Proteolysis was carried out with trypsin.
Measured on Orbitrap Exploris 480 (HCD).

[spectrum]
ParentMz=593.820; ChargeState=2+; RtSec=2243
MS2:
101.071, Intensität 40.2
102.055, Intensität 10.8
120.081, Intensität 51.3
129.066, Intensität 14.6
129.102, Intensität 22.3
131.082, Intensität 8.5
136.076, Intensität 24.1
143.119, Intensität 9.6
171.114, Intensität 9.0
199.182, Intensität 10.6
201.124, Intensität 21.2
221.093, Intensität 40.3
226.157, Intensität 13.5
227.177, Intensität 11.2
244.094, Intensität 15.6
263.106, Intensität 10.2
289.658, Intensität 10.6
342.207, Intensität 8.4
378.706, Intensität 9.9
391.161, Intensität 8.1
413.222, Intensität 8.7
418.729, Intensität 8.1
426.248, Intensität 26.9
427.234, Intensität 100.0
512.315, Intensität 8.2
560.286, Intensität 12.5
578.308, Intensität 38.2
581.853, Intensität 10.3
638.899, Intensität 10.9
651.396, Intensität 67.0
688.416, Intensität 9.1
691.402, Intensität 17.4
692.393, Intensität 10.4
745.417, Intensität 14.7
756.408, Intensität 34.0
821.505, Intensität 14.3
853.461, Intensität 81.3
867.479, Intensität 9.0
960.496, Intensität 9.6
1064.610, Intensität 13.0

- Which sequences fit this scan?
  YGLPPVFHIGS
Match confidence: almost certain

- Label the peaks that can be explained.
  560.286 (y5), 756.408 (y7), 378.706 (y7^2), 853.461 (y8), 427.234 (y8^2), 221.093 (b2), 143.119 (int. GL-CO), 171.114 (int. GL), 578.308 (int. PPVFH), 120.081 (Imm-F), 136.076 (Imm-Y)

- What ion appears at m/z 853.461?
  m/z 853.461 is labelled y8, which refers to the last 8 residues (PPVFHIGS), charge 1+.

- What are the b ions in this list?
  b2.

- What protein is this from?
  Carbon monoxide dehydrogenase (cooS, A0A6N7IVE0, Desulfofundulus thermobenzoicus), residues 540 to 550; number of other genes with the same peptide: 1.

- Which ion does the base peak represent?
  m/z 427.234 is labelled y8^2, which refers to the last 8 residues (PPVFHIGS), charge 2+.